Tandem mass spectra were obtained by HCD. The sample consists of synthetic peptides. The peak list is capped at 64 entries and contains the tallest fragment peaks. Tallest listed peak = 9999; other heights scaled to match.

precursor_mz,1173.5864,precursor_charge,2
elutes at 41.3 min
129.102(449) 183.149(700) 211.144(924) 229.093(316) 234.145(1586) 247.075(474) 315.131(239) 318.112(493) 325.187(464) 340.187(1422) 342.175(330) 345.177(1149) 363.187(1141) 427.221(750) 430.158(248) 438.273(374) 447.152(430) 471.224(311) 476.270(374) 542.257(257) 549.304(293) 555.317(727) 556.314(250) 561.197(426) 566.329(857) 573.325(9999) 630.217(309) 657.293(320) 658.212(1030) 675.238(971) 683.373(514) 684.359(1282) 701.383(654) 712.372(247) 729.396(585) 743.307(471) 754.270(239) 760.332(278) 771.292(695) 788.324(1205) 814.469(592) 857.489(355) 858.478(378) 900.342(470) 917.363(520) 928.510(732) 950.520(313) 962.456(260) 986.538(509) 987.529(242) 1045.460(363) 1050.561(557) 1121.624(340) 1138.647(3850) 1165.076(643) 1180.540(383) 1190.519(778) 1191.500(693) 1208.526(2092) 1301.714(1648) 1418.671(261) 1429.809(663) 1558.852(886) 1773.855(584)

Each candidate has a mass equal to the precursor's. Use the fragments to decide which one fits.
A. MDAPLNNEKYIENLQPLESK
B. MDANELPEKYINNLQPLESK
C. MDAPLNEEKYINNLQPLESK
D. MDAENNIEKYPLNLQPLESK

Answer D: MDAENNIEKYPLNLQPLESK. Matched b and y ions per candidate: 12 for A, 13 for B, 12 for C and 24 for D.

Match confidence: almost certain
Fragment matches:
* 234.145 = y2 +SK
* 363.187 = y3 +E
* 476.270 = y4 +L
* 573.325 = y5 +P
* 701.383 = y6 +Q
* 814.469 = y7 +L
* 928.510 = y8 +N
* 1138.647 = y10 +PL
* 1301.714 = y11 +Y
* 1429.809 = y12 +K
* 1558.852 = y13 +E
* 950.520 = y16^2 +NNI
* 1050.561 = y18^2 +AE
* 247.075 = b2 +MD
* 318.112 = b3 +A
* 447.152 = b4 +E
* 561.197 = b5 +N
* 675.238 = b6 +N
* 788.324 = b7 +I
* 917.363 = b8 +E
* 1045.460 = b9 +K
* 1208.526 = b10 +Y
* 1418.671 = b12 +PL
* 1773.855 = b15 +NLQ
* 129.102 = y1-18
* 345.177 = y3-18
* 555.317 = y5-18
* 683.373 = y6-18
* 684.359 = y6-17
* 1121.624 = y10-17
* 658.212 = b6-17
* 771.292 = b7-17
* 900.342 = b8-17
* 1190.519 = b10-18
* 1191.500 = b10-17
* 760.332 = a7
* 1165.076 = prec-17^2
* 183.149 = internal-PL-28
* 211.144 = internal-PL
* 229.093 = internal-NN
* 315.131 = internal-AEN
* 325.187 = internal-PLN
* 340.187 = internal-PLE
* 342.175 = internal-NNI
* 427.221 = internal-PLES
* 430.158 = internal-DAEN
* 438.273 = internal-PLNL
* 566.329 = internal-PLNLQ